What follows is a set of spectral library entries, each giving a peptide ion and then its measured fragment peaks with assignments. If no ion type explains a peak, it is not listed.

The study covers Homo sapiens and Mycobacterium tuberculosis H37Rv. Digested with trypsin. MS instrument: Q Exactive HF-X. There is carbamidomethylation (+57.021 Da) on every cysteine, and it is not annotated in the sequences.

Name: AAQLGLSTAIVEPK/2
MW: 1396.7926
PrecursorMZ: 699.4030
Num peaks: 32
101.071 100 imm Q
102.055 12 imm E
115.087 29 a2
129.102 100 y1-H2O
130.086 26 y1-NH3
143.081 42 b2
147.113 40 y1
173.128 15 internal-LS-CO
200.103 20 internal-AQ
201.123 25 internal-LS
214.155 15 internal-QL-CO
226.155 12 y2-H2O
240.134 8 internal-GLS-H2O
242.150 17 internal-QL
243.145 8 a3
244.165 89 y2
258.145 13 internal-GLS
271.140 92 b3
313.188 9 internal-AQL
355.197 42 y3-H2O
373.208 22 y3
384.224 9 b4
441.245 8 b5
472.277 31 y4
585.361 12 y5
619.361 12 y12-H2O++
656.397 11 y6
757.446 15 y7
844.478 49 y8
957.560 17 y9
1014.582 90 y10
1127.668 35 y11
Conf.: secure